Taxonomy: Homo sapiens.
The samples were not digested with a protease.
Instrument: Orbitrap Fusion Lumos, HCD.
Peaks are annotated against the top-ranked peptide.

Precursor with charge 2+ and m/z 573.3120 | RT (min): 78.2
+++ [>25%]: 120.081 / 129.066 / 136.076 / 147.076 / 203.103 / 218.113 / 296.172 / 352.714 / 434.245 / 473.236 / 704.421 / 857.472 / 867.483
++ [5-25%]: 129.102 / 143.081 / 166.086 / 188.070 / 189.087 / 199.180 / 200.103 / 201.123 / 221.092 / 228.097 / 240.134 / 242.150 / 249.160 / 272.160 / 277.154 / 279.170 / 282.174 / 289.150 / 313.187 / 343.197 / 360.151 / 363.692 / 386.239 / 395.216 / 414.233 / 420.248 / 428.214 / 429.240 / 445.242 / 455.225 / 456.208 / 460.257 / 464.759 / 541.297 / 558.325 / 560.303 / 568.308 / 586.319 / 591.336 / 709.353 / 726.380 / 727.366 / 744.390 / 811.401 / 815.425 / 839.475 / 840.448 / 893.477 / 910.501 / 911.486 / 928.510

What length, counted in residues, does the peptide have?
Peptide length = 13 residues.

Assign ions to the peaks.
147.076 is y2; 218.113 is y3; 289.150 is y4; 560.303 is y7; 189.087 is b2; 360.151 is b4; 473.236 is b5; 586.319 is b6; 744.390 is b8; 857.472 is b9; 928.510 is b10; 129.066 is y2-H2O; 200.103 is y3-H2O; 228.097 is b3-H2O; 455.225 is b5-H2O; 456.208 is b5-NH3; 568.308 is b6-H2O; 726.380 is b8-H2O; 727.366 is b8-NH3; 840.448 is b9-NH3; 910.501 is b10-H2O; 911.486 is b10-NH3; 445.242 is a5; 558.325 is a6; 242.150 is int GLA; 272.160 is int ITG; 313.187 is int GLAA; 343.197 is int TGLA

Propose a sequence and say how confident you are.
STGNLITGLAAGA, 99%

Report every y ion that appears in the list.
y2, y3, y4 and y7.

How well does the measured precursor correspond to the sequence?
With a calculated m/z of 573.3117, the error comes to +0.6 ppm.

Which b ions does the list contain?
b2, b4, b5, b6, b8, b9 and b10.

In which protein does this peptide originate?
Carbamoyl-phosphate synthase [ammonia], mitochondrial (CPS1, P31327), residues 294 to 306.